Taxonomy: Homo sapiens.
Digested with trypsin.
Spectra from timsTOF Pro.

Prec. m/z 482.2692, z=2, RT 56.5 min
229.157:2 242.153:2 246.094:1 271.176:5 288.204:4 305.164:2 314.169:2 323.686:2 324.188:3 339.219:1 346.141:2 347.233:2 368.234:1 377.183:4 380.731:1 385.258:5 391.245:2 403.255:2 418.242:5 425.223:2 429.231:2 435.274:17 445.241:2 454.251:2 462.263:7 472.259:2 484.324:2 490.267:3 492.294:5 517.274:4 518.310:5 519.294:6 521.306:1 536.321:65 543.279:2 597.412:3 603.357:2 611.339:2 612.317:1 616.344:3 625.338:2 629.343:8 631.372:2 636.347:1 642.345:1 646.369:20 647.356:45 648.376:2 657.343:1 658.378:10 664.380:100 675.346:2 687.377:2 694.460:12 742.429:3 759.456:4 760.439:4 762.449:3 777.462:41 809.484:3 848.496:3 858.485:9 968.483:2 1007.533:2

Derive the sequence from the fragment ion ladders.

The precursor at m/z 482.2692 with charge 2+ has a neutral mass of 962.524 Da.

y series from the C-terminal end, starting value H2O + H+ (19.018):
y2 288.204: +269.186 = possibly L/I + R
y3 435.274: +147.070 = F
y4 536.321: +101.047 = T
y5 664.380: +128.059 = Q
y6 777.462: +113.082 = L/I
y7 848.496: +71.034 = A
The last y ion falls 115.04 short of MH+, which corresponds to D

These singly charged ions give only part of the sequence: DALQTF[269.186]. Mass does not tell L from I, so L stands for either.

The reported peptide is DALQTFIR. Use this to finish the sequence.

269.186 Da is IR, whose residues add up to 269.185.
Total: 962.519 Da calculated, 962.524 Da from the precursor.

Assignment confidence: almost certain, 99%
Fragment assignments: {"288.204": "y2", "435.274": "y3", "536.321": "y4", "664.380": "y5", "777.462": "y6", "848.496": "y7", "271.176": "y2-NH3", "418.242": "y3-NH3", "518.310": "y4-H2O", "519.294": "y4-NH3", "646.369": "y5-H2O", "647.356": "y5-NH3", "323.686": "y5-H2O++", "759.456": "y6-H2O", "760.439": "y6-NH3", "377.183": "QTF internal", "490.267": "LQTF internal"}